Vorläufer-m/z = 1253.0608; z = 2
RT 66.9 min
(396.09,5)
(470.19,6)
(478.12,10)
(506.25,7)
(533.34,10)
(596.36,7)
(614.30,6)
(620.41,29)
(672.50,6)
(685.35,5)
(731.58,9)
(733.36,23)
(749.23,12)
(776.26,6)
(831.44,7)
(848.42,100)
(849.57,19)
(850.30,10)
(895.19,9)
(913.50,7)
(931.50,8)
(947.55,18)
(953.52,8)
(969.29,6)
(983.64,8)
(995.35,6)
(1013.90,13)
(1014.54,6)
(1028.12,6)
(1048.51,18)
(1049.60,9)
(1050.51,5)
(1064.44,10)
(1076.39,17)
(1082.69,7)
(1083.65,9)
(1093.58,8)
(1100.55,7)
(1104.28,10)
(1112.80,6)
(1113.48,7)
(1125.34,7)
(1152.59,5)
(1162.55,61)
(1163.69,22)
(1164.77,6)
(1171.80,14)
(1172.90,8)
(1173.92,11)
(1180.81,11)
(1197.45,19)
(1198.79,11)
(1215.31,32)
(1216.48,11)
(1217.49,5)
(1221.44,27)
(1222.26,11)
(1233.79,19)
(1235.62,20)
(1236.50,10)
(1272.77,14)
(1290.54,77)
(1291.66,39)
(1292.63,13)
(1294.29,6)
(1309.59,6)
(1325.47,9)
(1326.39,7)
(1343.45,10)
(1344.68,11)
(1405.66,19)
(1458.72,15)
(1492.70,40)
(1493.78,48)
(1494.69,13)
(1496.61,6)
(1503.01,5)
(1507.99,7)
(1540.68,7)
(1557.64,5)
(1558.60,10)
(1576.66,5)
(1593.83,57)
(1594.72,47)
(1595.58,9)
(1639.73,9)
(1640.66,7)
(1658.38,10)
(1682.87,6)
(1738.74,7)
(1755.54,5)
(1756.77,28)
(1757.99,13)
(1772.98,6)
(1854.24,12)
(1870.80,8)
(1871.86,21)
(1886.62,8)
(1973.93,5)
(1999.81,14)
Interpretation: M(+15.99)DGSVENYTSDGANTVDLSWTVK
How sure: 0.99
PTMs: oxidation on M1
Formula: C105H161N27O42S
Calculated mass: 2504.1013 Da
Intensity explained: 57%
Bonds covered: 15 of 22
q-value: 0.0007
Residues the ladder does not order: M1-G3, S4-V5, G12-A13, W20-K23
Matched peaks: 533.34 [y4], 620.41 [y5], 733.36 [y6], 848.42 [y7], 947.55 [y8], 1048.51 [y9], 1162.55 [y10], 1290.54 [y12], 1405.66 [y13], 1492.70 [y14], 1593.83 [y15], 1756.77 [y16], 1870.80 [y17], 1999.81 [y18], 1093.58 [y20(2+)], 506.25 [b5], 749.23 [b7], 1100.55 [b10], 1215.31 [b11], 1343.45 [b13], 1558.60 [b15], 831.44 [y7-NH3], 1576.66 [y15-NH3], 1738.74 [y16-H2O], 895.19 [b8-NH3], 995.35 [b9-H2O], 1197.45 [b11-H2O], 1325.47 [b13-H2O], 1540.68 [b15-H2O], 1755.54 [b17-NH3], 478.12 [a5], 849.57 [y7+i], 1049.60 [y9+i], 1163.69 [y10+i], 1216.48 [b11+i], 1291.66 [y12+i], 1594.72 [y15+i]

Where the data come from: Enzymatic digestion was performed using trypsin. Peptides were fragmented with CID and the spectra were recorded on LTQ Orbitrap Velos. Fragments were measured at unit resolution, so match them within 0.5 m/z.